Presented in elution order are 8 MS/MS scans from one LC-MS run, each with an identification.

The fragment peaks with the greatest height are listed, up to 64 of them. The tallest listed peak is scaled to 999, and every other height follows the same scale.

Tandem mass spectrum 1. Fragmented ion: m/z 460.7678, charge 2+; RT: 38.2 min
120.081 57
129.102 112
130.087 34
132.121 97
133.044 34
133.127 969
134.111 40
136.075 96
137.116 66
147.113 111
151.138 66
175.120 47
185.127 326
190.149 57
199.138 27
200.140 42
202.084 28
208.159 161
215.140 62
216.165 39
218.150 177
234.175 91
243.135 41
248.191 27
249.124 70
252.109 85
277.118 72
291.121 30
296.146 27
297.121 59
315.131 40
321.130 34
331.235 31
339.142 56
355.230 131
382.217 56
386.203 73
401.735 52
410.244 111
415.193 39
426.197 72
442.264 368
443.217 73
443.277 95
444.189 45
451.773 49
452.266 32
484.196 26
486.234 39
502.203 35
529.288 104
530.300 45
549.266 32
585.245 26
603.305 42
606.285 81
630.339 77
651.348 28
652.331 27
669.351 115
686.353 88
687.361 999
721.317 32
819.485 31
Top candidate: TK[Label:2H(4)]GTSSFGK[Label:2H(4)] (99%)
Measured neutral mass: 919.521 Da
Interpreted peaks: 120.081 (imm F), 133.127 (y(1)-H2O), 134.111 (y(1)-NH3), 151.138 (y(1)), 190.149 (y(2)-H2O), 208.159 (y(2)), 216.165 (b(2)-H2O), 234.175 (b(2)), 355.230 (y(3)), 401.735 (y(8)-NH3^2+), 410.244 (y(8)^2+), 442.264 (y(4)), 529.288 (y(5)), 630.339 (y(6)), 669.351 (y(7)-H2O), 687.361 (y(7)), 819.485 (y(8))

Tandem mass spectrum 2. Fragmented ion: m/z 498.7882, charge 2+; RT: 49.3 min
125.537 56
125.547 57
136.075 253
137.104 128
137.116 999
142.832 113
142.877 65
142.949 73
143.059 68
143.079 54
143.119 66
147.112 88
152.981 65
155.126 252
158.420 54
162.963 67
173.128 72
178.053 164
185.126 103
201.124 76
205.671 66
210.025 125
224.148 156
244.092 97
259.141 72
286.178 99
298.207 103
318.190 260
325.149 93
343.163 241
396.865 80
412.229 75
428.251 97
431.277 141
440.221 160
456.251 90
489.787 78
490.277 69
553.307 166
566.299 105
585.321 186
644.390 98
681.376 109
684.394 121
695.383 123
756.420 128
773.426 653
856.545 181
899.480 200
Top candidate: SK[Label:13C(6)15N(2)]ENVLYK[Label:13C(6)15N(2)] (99%)
Measured neutral mass: 995.562 Da
Interpreted peaks: 136.075 (imm Y), 137.116 (y(1)-H2O), 155.126 (y(1)), 224.148 (b(2)), 318.190 (y(2)), 325.149 (ENV-H2O internal), 343.163 (ENV internal), 431.277 (y(3)), 489.787 (precursor-H2O^2+), 490.277 (precursor-NH3^2+), 566.299 (b(5)), 644.390 (y(5)), 773.426 (y(6))

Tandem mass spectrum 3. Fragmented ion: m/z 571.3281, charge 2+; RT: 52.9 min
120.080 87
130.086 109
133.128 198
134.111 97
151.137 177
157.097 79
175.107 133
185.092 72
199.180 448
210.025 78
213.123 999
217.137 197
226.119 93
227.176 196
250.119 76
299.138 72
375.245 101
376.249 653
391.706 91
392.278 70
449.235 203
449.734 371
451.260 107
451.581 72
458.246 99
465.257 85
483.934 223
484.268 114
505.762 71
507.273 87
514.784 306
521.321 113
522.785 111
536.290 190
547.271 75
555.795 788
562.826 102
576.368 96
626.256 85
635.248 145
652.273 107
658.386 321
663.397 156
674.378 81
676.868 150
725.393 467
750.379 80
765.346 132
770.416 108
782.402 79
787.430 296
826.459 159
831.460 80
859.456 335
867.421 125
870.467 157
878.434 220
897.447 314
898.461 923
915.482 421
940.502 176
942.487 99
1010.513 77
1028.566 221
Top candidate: ILQEHEQIK[Label:2H(4)] (99%)
Measured neutral mass: 1140.642 Da
Interpreted peaks: 133.128 (y(1)-H2O), 134.111 (y(1)-NH3), 151.137 (y(1)), 199.180 (a(2)), 227.176 (b(2)), 392.278 (y(3)), 449.235 (y(7)-H2O^2+), 449.734 (y(7)-NH3^2+), 458.246 (y(7)^2+), 484.268 (b(4)), 514.784 (y(8)^2+), 521.321 (y(4)), 562.826 (precursor-NH3^2+), 658.386 (y(5)), 750.379 (b(6)), 787.430 (y(6)), 878.434 (b(7)), 898.461 (y(7)-NH3), 915.482 (y(7)), 1028.566 (y(8))

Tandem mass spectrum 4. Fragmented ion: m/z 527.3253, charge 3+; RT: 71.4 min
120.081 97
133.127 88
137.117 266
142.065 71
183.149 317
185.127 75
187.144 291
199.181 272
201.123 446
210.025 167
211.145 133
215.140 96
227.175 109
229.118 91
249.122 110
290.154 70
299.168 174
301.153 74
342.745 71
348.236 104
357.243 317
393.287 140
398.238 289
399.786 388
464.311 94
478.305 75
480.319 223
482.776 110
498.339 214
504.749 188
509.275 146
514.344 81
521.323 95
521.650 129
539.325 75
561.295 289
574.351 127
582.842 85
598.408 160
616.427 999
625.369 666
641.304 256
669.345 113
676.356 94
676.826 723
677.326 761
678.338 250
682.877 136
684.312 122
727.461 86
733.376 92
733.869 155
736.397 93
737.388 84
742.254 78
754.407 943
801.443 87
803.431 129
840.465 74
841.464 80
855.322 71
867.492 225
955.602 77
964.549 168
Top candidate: R[Label:13C(6)15N(4)]ILSK[Label:13C(6)15N(2)]PIEVQVGGR[Label:13C(6)15N(4)] (99%)
Measured neutral mass: 1578.954 Da
Interpreted peaks: 183.149 (PI-CO internal), 185.127 (y(1)), 199.181 (IL-CO internal), 201.123 (LS internal), 211.145 (PI internal), 227.175 (IL internal), 229.118 (EV internal), 299.168 (y(3)), 348.236 (b(6)-H2O^2+), 357.243 (b(6)^2+), 393.287 (b(3)), 398.238 (y(4)), 478.305 (b(8)^2+), 480.319 (b(4)), 482.776 (y(9)^2+), 509.275 (y(5)-NH3), 521.323 (precursor-H2O^3+), 521.650 (precursor-NH3^3+), 598.408 (b(5)-H2O), 616.427 (b(5)), 625.369 (y(6)), 736.397 (y(7)-H2O), 737.388 (y(7)-NH3), 754.407 (y(7)), 867.492 (y(8)), 955.602 (b(8)), 964.549 (y(9))

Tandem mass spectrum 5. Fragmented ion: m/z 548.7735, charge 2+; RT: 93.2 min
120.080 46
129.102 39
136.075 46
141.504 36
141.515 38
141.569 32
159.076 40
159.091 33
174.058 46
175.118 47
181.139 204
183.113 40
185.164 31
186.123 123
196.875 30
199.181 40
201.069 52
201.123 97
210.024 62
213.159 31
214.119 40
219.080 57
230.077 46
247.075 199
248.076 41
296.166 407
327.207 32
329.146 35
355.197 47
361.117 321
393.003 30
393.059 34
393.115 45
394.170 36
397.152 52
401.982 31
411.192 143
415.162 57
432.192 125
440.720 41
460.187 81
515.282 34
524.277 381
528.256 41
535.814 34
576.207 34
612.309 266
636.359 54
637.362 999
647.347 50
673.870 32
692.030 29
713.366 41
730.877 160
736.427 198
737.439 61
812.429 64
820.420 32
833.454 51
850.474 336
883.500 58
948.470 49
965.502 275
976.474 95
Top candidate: MDNVLIDDR[Label:13C(6)] (99%)
Measured neutral mass: 1095.532 Da
Interpreted peaks: 181.139 (y(1)), 185.164 (VL-CO internal), 186.123 (NV-CO internal), 213.159 (VL internal), 214.119 (NV internal), 219.080 (a(2)), 230.077 (DN internal), 247.075 (b(2)), 296.166 (y(2)), 329.146 (DNV internal), 361.117 (b(3)), 394.170 (y(3)-NH3), 411.192 (y(3)), 432.192 (a(4)), 460.187 (b(4)), 524.277 (y(4)), 637.362 (y(5)), 736.427 (y(6)), 833.454 (y(7)-NH3), 850.474 (y(7)), 948.470 (y(8)-NH3), 965.502 (y(8))

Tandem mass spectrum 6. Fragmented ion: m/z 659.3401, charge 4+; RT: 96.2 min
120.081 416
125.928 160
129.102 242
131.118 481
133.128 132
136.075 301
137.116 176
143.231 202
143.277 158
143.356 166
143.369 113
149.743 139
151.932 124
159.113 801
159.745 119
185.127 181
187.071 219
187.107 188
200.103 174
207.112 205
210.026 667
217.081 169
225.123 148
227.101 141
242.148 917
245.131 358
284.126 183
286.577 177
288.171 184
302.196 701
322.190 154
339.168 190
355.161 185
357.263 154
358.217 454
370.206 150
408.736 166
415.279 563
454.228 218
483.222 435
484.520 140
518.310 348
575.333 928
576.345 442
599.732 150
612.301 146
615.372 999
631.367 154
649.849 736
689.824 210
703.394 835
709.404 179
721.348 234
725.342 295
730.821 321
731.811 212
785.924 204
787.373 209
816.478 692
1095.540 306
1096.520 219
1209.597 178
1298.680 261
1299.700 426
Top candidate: IQAGEIGEMK[Label:13C(6)15N(2)]DGVPEGAQLQGPVHR[Label:13C(6)15N(4)] (90%)
Measured neutral mass: 2633.331 Da
Interpreted peaks: 185.127 (y(1)), 225.123 (b(2)-NH3), 242.148 (b(2)), 284.126 (PEG internal), 288.171 (y(5)^2+), 322.190 (y(2)), 355.161 (PEGA internal), 370.206 (b(4)), 408.736 (y(7)^2+), 483.222 (PEGAQ internal), 518.310 (y(4)), 575.333 (y(5)), 649.849 (y(12)^2+), 703.394 (y(6)), 816.478 (y(7)), 1298.680 (y(12))

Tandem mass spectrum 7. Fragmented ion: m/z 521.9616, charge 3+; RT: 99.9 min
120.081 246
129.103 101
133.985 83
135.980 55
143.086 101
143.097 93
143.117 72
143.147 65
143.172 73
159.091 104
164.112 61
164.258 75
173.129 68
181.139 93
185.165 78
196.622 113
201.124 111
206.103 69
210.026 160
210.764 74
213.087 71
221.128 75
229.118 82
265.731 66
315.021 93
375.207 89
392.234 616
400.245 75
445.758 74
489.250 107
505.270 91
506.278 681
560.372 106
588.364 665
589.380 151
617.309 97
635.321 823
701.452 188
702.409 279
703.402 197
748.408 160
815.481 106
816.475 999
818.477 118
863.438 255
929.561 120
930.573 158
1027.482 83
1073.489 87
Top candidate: K[Label:2H(4)]GVEGLIDIENPNR[Label:13C(6)] (99%)
Measured neutral mass: 1562.863 Da
Interpreted peaks: 164.112 (y(1)-NH3), 181.139 (y(1)), 196.622 (y(3)^2+), 201.124 (b(4)-NH3^2+), 229.118 (VE internal), 375.207 (y(3)-NH3), 392.234 (y(3)), 400.245 (b(4)-H2O), 489.250 (y(4)-NH3), 506.278 (y(4)), 560.372 (a(6)), 588.364 (b(6)), 617.309 (y(5)-H2O), 635.321 (y(5)), 701.452 (b(7)), 748.408 (y(6)), 816.475 (b(8)), 863.438 (y(7)), 929.561 (b(9))

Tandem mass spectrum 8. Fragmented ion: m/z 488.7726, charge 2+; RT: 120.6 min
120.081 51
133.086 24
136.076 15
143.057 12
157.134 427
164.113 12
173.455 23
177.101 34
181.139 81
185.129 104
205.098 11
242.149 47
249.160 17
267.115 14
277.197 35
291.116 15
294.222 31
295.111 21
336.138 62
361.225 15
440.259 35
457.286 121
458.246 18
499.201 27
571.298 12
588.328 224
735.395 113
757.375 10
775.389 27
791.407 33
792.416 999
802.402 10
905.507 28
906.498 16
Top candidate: ALGFMYIR[Label:13C(6)] (99%)
Measured neutral mass: 975.531 Da
Interpreted peaks: 120.081 (imm F), 136.076 (imm Y), 157.134 (a(2)), 164.113 (y(1)-NH3), 177.101 (GF-CO internal), 181.139 (y(1)), 185.129 (b(2)), 205.098 (GF internal), 242.149 (b(3)), 267.115 (MY-CO internal), 277.197 (y(2)-NH3), 294.222 (y(2)), 295.111 (MY internal), 336.138 (GFM internal), 440.259 (y(3)-NH3), 457.286 (y(3)), 499.201 (GFMY internal), 571.298 (y(4)-NH3), 588.328 (y(4)), 735.395 (y(5)), 775.389 (y(6)-NH3), 792.416 (y(6)), 905.507 (y(7))

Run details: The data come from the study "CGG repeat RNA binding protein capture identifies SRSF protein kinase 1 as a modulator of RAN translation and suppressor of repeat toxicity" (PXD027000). Biological source: Homo sapiens. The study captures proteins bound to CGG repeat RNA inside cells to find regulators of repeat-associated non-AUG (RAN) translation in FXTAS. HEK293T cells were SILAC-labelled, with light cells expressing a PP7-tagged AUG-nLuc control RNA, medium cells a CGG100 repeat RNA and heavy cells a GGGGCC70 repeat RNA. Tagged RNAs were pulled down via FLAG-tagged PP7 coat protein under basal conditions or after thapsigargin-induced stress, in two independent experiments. Sample details: strain: HEK293T; material: cells; extract: FLAG pull-down of PP7-tagged RNA. Protease for the digest: trypsin. Instrument: Orbitrap Fusion, HCD.